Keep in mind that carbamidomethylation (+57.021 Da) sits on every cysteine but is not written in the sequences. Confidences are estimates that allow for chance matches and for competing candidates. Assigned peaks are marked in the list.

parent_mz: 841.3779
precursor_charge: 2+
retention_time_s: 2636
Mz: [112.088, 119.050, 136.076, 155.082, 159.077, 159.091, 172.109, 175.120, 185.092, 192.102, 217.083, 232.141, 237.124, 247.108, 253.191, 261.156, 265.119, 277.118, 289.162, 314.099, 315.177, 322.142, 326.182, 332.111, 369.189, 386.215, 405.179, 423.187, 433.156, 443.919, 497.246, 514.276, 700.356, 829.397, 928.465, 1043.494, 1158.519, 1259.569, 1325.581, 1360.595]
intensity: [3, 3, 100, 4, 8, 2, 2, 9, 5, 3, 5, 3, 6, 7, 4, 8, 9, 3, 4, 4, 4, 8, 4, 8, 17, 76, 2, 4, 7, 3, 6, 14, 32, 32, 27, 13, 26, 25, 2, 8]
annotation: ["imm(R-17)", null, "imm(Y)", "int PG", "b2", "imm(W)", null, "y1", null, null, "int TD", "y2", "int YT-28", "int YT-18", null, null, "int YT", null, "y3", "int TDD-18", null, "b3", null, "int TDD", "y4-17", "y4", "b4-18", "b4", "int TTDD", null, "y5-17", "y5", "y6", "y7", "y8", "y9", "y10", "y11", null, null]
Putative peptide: SAYTTDDVEWQPGGR (confidence 0.99)
Mods: none
Precursor mass error: +1.9 ppm
Intensity explained: 90%
Cleavages seen: 13 of 14
Protein: Transposase IS4-like domain-containing protein (HMPREF9195_00039, A0AA87TFX9)
Protein positions: 253-267
Precursor neutral mass: 1680.741 Da
Stretches of unproven order: S1-A2

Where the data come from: Sample conditions: material: cell pellet. The enzyme used for digestion was trypsin. The mass spectrometer was Q Exactive.